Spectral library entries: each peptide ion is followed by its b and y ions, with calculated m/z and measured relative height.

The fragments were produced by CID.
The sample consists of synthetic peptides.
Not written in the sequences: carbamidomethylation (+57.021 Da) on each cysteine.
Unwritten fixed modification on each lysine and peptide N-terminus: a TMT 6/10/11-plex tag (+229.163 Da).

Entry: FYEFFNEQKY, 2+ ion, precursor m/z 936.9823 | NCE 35
377.239	22	b1
529.279	14	y6^2+
539.339	16	y2
540.302	20	b2
667.398	24	y3
669.345	53	b3
796.440	18	y4
816.413	31	b4
846.445	100	b9^2+
910.483	28	y5
963.481	19	b5
1057.552	29	y6
1077.524	17	b6
1204.620	44	y7
1206.567	29	b7
1333.663	21	y8
1334.625	23	b8
1496.726	26	y9

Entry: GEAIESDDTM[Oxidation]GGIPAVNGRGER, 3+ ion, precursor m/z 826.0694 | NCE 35
287.192	3	b1
344.678	2	y6^2+
361.183	2	y3
394.212	1	y7^2+
416.234	7	b2
478.257	17	y9^2+
487.271	9	b3
534.799	2	y10^2+
563.310	2	y11^2+
574.306	4	y5
591.821	7	y12^2+
600.355	17	b4
665.338	5	y13^2+
688.349	2	y6
715.862	100	y14^2+
729.398	27	b5
773.376	59	y15^2+
787.417	2	y7
816.430	18	b6
858.454	1	y8
874.405	15	y17^2+
931.457	55	b7
938.926	42	y18^2+
955.507	15	y9
995.468	2	y19^2+
1030.987	12	y20^2+
1046.484	91	b8
1058.513	6	b19^2+
1095.508	2	y21^2+
1125.612	1	y11
1147.532	5	b9
1151.545	29	b21^2+
1294.567	2	b10
1408.610	4	b12
1430.717	1	y14
1521.694	6	b13

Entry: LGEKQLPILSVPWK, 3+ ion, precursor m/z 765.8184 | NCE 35
330.208	4	y3^2+
343.254	2	b1
376.276	10	y1
443.792	2	b4^2+
507.821	14	b5^2+
529.318	3	b3
562.355	5	y2
564.363	38	b6^2+
612.889	7	b7^2+
659.408	100	y3
669.431	42	b8^2+
725.974	43	b9^2+
758.476	4	y4
769.490	17	b10^2+
819.024	36	b11^2+
845.508	12	y5
884.068	3	y11^2+
958.592	6	y6
960.590	1	b13^2+
977.101	4	y13^2+
1014.635	2	b5
1071.676	7	y7
1127.719	9	b6
1168.729	12	y8
1637.040	2	b11

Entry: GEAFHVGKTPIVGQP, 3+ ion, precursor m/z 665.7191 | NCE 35
386.203	27	b5^2+
400.219	2	y4
416.234	4	b2
435.737	9	b6^2+
464.248	7	b7^2+
487.271	7	b3
610.356	11	y6
612.879	20	y10^2+
634.340	38	b4
642.877	22	b8^2+
681.409	2	y11^2+
693.401	33	b9^2+
711.404	4	y7
771.399	29	b5
790.462	2	y13^2+
798.469	42	b11^2+
848.003	62	b12^2+
870.467	7	b6
876.514	69	b13^2+
927.489	2	b7
940.543	100	b14^2+
1125.683	13	y9
1224.751	2	y10

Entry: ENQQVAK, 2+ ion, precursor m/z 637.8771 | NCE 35
337.724	2	y4^2+
359.213	47	b1
376.276	60	y1
401.753	2	y5^2+
447.313	100	y2
458.774	2	y6^2+
473.256	29	b2
546.381	50	y3
601.314	48	b3
674.440	36	y4
729.373	63	b4
802.498	23	y5
828.441	76	b5
899.478	59	b6
916.541	82	y6

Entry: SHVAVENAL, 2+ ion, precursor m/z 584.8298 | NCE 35
312.687	3	b4^2+
317.182	1	y3
362.221	3	b5^2+
426.742	7	b6^2+
446.225	2	y4
454.261	2	b2
483.764	43	b7^2+
519.282	100	b8^2+
545.293	2	y5
553.330	7	b3
616.330	1	y6
624.367	7	b4
723.435	16	b5
852.457	8	y8

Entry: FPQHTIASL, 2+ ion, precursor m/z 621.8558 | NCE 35
219.134	1	y2
370.208	7	b4^2+
377.239	4	b1
385.214	1	y7^2+
403.255	2	y4
420.732	43	b5^2+
477.274	35	b6^2+
504.303	8	y5
512.792	100	b7^2+
556.309	42	b8^2+
602.350	8	b3
641.362	2	y6
739.409	9	b4
840.457	8	b5
866.473	3	y8
953.541	3	b6

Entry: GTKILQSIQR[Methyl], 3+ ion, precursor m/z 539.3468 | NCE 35
189.135	22	y1
215.642	2	y3^2+
287.192	3	b1
317.193	3	y2
373.252	29	b3^2+
388.239	3	b2
430.277	59	y3
436.272	1	y7^2+
486.336	53	b5^2+
517.309	28	y4
550.366	39	b6^2+
593.882	100	b7^2+
614.901	15	y8^2+
645.368	16	y5
650.424	50	b8^2+
665.424	9	y9^2+
714.453	80	b9^2+
745.497	8	b3
758.452	21	y6
858.581	3	b4
871.536	8	y7
971.665	4	b5
1099.724	2	b6

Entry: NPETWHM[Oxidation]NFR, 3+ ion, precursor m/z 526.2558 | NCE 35
175.119	7	y1
322.187	7	y2
344.213	41	b1
360.666	66	y5^2+
436.230	34	y3
441.266	6	b2
453.706	22	y6^2+
497.751	73	b6^2+
504.229	72	y7^2+
568.751	2	y8^2+
570.308	100	b3
571.269	43	b7^2+
583.266	90	y4
617.277	17	y9^2+
628.290	20	b8^2+
671.356	97	b4
701.824	25	b9^2+
720.325	76	y5
857.435	71	b5
906.404	12	y6
994.494	1	b6
1007.452	7	y7

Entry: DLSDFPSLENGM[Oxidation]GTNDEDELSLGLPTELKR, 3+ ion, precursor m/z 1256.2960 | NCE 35
458.281	6	b2
486.806	15	y6^2+
532.377	3	y2
543.348	6	y7^2+
545.313	6	b3
571.858	18	y8^2+
628.400	9	y9^2+
645.461	9	y3
660.340	100	b4
671.916	12	y10^2+
728.458	18	y11^2+
774.503	3	y4
792.980	41	y12^2+
807.409	41	b5
850.493	15	y13^2+
875.551	3	y5
904.461	6	b6
915.015	29	y14^2+
972.604	74	y6
991.493	6	b7
1029.549	6	y16^2+
1080.073	6	y17^2+
1085.688	9	y7
1104.578	15	b8
1108.584	18	y18^2+
1142.709	29	y8
1210.612	9	y20^2+
1233.620	21	b9
1332.155	6	y22^2+
1342.826	18	y10
1347.663	15	b10
1388.697	3	y23^2+
1404.684	6	b11
1432.213	9	y24^2+
1455.910	6	y11
1480.740	29	y25^2+
1551.720	6	b12
1554.274	41	y26^2+
1584.952	12	y12
1611.787	3	y27^2+
1655.303	6	y28^2+
1699.979	6	y13
1709.789	3	b14
1711.845	15	y29^2+
1796.885	12	b29^2+
1823.832	3	b15
1829.022	6	y14
1938.859	12	b16

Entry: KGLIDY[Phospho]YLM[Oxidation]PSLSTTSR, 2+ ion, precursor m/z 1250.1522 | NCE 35
464.246	3	y4
551.278	6	y5
587.428	18	b1
644.450	5	b2
664.362	3	y6
751.394	2	y7
757.534	14	b3
826.432	2	b9^2+
848.447	66	y8
870.618	16	b4
871.889	4	y14^2+
928.431	3	y15^2+
956.942	2	y16^2+
975.017	1	b12^2+
985.645	100	b5
995.483	8	y9
1069.057	5	b14^2+
1108.567	5	y10
1119.580	2	b15^2+
1163.096	6	b16^2+
1228.674	6	b6
1271.630	2	y11
1391.738	7	b7
1504.822	18	b8
1514.660	35	y12
1629.687	6	y13
1651.857	32	b9
1742.771	3	y14
1855.855	1	y15
1912.876	8	y16
1949.026	1	b12

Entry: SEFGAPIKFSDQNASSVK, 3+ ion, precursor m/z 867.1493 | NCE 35
317.202	3	b1
376.276	22	y1
446.245	16	b2
475.344	6	y2
562.376	11	y3
593.313	9	b3
644.887	31	b8^2+
649.408	22	y4
650.335	20	b4
718.421	16	b9^2+
720.445	16	y5
721.372	38	b5
761.937	8	b10^2+
819.451	100	b11^2+
834.488	20	y6
883.480	6	b12^2+
891.512	2	y12^2+
931.509	12	b7
940.501	67	b13^2+
962.547	62	y7
976.020	17	b14^2+
1004.067	22	y15^2+
1019.536	3	b15^2+
1063.052	5	b16^2+
1077.574	36	y8
1112.586	11	b17^2+
1142.123	12	y17^2+
1164.606	11	y9
1288.767	2	b8
1311.674	9	y10
1637.894	3	b11

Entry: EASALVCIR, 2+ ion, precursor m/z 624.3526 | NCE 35
175.119	2	y1
274.155	5	y4^2+
288.203	7	y2
330.697	1	y5^2+
359.213	49	b1
430.250	23	b2
448.234	13	y3
517.282	20	b3
547.302	14	y4
588.319	53	b4
660.386	18	y5
701.403	100	b5
731.423	22	y6
800.472	89	b6
818.455	45	y7
889.492	85	y8
960.502	46	b7
1073.586	17	b8